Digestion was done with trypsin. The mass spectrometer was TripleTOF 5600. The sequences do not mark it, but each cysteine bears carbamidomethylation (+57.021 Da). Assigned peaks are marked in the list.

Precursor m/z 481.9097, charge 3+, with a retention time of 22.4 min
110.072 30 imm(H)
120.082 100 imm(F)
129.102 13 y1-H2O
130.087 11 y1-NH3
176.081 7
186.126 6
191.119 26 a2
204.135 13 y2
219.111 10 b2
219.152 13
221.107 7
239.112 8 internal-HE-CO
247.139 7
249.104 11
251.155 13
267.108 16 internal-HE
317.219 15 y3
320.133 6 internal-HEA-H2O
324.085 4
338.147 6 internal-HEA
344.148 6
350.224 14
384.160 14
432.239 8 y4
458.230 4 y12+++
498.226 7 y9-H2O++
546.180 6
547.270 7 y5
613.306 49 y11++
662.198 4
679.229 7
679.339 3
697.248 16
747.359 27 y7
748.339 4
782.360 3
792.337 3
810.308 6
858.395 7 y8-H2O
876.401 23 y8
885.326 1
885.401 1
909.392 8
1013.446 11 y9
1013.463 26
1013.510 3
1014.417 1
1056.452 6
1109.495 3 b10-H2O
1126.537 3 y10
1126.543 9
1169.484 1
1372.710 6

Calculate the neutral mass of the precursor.
First m/z − 1.00728, then × 3: 1442.707 Da.

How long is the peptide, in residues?
Residues: 13.

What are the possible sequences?
AFVIHEAEDDLGK, confident, 99%